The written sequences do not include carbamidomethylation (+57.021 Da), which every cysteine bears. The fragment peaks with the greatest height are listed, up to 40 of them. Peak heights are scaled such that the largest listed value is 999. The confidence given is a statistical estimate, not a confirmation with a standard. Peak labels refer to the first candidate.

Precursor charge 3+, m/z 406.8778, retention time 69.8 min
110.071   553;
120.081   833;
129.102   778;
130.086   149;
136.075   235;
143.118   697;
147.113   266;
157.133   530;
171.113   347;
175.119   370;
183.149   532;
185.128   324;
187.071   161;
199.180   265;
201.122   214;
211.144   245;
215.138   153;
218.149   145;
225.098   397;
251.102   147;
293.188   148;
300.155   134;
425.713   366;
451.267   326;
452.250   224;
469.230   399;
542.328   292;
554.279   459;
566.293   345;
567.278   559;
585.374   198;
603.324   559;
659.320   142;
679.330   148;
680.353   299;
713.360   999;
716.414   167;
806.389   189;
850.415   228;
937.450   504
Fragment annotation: 147.113 y1 +K | 659.320 y5 | 806.389 y6 +F | 171.113 b2 +IG | 300.155 b3 +E | 129.102 y1-H2O | 130.086 y1-NH3 | 143.118 a2 | 110.071 immonium H | 120.081 immonium F
Sequence: IGEIFIDM(+15.99)HK (0.50) or LGEIFIDM(+15.99)HK (0.50)
I/L variants: identical fragment masses.

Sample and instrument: For digestion, trypsin was used. Acquisition details: instrument Orbitrap Exploris 480, fragmentation HCD.